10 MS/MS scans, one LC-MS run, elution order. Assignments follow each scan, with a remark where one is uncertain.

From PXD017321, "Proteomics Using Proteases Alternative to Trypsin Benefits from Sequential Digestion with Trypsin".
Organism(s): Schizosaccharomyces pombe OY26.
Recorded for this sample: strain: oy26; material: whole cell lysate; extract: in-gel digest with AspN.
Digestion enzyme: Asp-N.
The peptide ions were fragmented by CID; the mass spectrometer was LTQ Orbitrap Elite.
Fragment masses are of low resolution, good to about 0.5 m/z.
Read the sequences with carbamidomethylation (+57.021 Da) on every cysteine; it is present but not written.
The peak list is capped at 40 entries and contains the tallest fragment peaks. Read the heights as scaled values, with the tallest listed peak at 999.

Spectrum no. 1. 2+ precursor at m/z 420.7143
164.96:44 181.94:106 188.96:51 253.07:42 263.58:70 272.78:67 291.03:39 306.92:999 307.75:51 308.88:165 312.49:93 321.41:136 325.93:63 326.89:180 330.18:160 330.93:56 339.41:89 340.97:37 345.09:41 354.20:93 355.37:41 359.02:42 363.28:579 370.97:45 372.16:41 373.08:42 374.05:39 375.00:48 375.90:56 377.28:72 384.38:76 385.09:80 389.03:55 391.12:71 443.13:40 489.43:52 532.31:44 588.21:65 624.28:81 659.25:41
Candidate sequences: {"DTSRKAY": "moderate"}
Annotated peaks:
181.94  y1
188.96  a2
253.07  y2
312.49  y5++
330.18  b6++
354.20  y6-H2O++
363.28  y6++ or y3-H2O
443.13  b4-NH3
588.21  b5
624.28  y5
659.25  b6

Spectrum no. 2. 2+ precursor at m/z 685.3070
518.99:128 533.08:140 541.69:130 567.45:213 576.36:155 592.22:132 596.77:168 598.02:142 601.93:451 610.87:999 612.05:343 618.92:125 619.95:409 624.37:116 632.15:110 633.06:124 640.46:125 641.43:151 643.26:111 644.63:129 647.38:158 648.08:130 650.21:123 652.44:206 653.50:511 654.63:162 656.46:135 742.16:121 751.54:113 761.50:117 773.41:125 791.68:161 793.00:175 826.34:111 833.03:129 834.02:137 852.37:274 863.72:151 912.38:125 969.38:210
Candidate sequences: unknown

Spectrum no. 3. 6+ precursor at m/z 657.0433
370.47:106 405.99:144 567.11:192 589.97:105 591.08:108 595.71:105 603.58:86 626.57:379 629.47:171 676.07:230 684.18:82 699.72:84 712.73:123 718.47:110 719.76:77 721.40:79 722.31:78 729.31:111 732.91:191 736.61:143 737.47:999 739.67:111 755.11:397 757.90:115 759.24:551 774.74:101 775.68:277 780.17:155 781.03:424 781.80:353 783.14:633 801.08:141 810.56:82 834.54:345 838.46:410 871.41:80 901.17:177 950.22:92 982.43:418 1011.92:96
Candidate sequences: {"APKSKKVAPSPFAQPKAAKTTKNPLFVSRPRSFGIGQ": "weak"}
Annotated peaks:
370.47  b7++
405.99  b8++
676.07  y12++
712.73  b21+++
719.76  b14++
721.40  b7-H2O
739.67  b7
755.11  b22+++
759.24  y21+++
781.03  y14++
810.56  b8
834.54  y23+++

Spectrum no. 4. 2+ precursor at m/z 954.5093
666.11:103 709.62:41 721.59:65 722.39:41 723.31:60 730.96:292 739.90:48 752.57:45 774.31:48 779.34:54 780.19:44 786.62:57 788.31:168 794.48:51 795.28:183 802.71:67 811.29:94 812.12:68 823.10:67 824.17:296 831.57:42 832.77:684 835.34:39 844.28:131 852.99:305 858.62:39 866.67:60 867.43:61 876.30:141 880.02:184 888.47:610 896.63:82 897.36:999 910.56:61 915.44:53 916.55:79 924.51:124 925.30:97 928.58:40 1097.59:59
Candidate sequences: {"DEPALREGLPLRRAEW": "moderate"}
Annotated peaks:
794.48  b7-NH3
811.29  b7
832.77  y14++
897.36  y15++
910.56  y7-NH3
1097.59  y9

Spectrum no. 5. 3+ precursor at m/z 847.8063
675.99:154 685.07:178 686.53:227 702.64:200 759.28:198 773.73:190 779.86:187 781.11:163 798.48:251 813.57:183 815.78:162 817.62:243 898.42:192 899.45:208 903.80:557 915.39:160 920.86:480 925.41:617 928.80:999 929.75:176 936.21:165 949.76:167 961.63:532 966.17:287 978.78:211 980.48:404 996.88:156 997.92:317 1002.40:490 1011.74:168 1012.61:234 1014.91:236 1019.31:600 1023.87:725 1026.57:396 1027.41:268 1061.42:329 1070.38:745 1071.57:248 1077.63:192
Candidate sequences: {"DSVLARPTPAELHKLNIPVSPTVS": "very weak"}
Annotated peaks:
928.80  b17++
1026.57  y10
1027.41  y10 13C
1070.38  b20++

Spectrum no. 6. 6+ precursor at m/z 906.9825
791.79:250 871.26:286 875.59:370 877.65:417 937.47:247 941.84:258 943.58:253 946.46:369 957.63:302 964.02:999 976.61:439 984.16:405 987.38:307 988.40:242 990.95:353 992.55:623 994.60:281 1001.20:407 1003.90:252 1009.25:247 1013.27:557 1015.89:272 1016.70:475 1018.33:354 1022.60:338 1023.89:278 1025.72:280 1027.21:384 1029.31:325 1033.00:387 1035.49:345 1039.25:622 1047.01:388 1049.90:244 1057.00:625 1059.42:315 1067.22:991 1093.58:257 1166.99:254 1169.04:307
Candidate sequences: not identified

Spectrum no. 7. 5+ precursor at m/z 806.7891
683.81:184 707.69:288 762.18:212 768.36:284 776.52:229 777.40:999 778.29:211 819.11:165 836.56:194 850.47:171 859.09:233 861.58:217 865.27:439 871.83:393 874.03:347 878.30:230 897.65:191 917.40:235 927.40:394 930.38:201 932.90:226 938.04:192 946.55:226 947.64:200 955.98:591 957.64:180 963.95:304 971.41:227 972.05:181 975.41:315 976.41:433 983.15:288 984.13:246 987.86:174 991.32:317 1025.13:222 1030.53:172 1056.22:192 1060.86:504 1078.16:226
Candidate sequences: none found

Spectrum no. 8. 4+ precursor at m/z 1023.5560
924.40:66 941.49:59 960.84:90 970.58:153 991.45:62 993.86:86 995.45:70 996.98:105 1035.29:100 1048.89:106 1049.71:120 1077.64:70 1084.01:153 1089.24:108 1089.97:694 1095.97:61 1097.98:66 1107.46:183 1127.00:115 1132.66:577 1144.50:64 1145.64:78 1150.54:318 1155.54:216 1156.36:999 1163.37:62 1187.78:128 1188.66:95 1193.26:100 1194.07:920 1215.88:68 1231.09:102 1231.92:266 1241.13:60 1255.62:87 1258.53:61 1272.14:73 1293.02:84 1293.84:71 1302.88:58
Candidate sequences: none found

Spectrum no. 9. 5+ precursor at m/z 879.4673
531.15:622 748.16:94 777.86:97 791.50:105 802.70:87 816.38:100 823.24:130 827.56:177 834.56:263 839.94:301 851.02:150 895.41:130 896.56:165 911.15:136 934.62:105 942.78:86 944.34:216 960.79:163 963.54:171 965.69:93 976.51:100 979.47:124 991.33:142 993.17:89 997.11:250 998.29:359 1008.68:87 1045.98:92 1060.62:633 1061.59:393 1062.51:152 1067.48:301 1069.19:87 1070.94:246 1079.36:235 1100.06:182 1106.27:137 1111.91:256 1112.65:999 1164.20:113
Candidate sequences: {"MTKDAESTMTVGTYLAQRLVEIGIKNHFVVPGDYNLRLL": "weak"}
Annotated peaks:
531.15  y9++
791.50  y6
851.02  b16++
963.54  y8
993.17  b18++
997.11  b27+++
1060.62  y9
1061.59  y9 13C
1079.36  b10-NH3 or b29+++

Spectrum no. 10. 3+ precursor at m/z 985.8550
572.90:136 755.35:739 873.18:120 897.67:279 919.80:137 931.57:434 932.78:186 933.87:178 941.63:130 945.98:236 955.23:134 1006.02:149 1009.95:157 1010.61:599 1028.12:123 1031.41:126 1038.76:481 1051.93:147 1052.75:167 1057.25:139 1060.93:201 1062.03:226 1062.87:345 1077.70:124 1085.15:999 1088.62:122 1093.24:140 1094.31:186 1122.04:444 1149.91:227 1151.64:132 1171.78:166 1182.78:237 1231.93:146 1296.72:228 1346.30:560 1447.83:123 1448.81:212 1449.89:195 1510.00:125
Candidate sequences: none found